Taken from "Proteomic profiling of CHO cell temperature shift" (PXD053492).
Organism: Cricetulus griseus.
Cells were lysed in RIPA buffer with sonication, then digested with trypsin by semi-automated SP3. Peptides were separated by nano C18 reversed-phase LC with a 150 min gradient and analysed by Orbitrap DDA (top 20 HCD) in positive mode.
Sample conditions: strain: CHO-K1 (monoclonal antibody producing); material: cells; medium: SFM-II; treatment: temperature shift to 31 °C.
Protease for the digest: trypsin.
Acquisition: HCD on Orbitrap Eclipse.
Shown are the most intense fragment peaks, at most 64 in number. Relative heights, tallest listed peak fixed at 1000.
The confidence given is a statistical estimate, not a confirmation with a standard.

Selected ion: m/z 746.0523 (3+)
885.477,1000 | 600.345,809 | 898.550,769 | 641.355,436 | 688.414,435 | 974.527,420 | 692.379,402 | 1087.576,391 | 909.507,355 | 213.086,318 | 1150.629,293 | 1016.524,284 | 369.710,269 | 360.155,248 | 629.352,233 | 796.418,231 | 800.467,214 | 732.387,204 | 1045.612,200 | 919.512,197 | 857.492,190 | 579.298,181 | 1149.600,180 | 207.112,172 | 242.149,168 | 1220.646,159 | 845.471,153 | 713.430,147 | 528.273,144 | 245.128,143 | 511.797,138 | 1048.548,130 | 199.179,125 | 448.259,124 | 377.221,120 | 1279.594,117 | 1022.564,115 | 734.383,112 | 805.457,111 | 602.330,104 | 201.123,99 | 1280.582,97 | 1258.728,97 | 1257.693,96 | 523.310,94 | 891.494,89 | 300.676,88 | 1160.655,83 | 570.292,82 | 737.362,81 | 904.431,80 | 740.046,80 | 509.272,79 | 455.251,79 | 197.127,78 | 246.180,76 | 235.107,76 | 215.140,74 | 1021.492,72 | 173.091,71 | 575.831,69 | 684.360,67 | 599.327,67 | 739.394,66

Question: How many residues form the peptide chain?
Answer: 19 residues in total.

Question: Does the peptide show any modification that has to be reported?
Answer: None.

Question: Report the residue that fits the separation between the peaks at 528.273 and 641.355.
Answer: The peaks are 113.082 apart, matching leucine or isoleucine (L/I) with residue mass 113.084.

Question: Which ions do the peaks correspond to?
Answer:
246.180	y2
377.221	y3
448.259	y4
579.298	y5
692.379	y6
805.457	y7
919.512	y8
1048.548	y9
1149.600	y10
1220.646	y11
528.273	b4
641.355	b5
369.710	b6^2+
885.477	b7
1016.524	b8
1087.576	b9
740.046	prec-H2O^3+

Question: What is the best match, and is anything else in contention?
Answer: IREELPFMATENIIMAMVK
Posterior probability: 0.99
Probably co-isolated: SFPDFPIPGVLFR/2 at m/z 746.40, with b2 235.107, y6 688.414, y8 898.550, y9 1045.612, y11 1257.693